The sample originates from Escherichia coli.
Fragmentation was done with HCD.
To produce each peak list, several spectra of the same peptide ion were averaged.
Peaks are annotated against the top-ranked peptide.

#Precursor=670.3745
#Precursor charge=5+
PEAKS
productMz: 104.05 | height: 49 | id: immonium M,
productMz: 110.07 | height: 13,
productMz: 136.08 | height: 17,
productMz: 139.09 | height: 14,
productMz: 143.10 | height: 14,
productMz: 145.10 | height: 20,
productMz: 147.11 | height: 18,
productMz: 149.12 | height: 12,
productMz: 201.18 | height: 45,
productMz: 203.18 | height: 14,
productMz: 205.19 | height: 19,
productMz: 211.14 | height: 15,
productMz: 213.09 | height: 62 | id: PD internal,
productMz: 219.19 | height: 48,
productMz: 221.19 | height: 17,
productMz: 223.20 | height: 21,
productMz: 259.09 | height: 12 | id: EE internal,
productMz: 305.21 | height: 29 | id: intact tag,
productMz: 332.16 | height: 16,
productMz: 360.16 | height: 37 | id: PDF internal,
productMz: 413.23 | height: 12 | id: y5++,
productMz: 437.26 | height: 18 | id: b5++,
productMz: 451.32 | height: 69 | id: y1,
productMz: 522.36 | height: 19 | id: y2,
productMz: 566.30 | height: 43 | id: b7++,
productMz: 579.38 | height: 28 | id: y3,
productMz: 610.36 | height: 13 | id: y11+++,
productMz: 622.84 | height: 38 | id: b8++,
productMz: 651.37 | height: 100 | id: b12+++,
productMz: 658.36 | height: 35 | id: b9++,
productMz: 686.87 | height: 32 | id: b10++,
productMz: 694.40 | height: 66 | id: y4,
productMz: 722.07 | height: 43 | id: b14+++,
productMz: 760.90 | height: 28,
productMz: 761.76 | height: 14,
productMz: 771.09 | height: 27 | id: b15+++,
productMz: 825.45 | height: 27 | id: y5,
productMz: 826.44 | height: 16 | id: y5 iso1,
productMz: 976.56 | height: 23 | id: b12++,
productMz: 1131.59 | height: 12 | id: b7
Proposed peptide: [iTRAQ8plex]-IRPSDEELAGFK[iTRAQ8plex]PDFIVMN[Deamidated]GAK[iTRAQ8plex] - near certain
PTMs: an iTRAQ 8-plex tag on the N-terminus, an iTRAQ 8-plex tag on K12, deamidation on N19 and an iTRAQ 8-plex tag on K22
Molecular formula: C130[13C]21H243N36[15N]3O43S
Calculated mass: 3346.8363 Da
Cleavages seen: 14 of 21
Species: Escherichia coli
Stretches of unproven order: I1-D5, P13-D14, I16-V17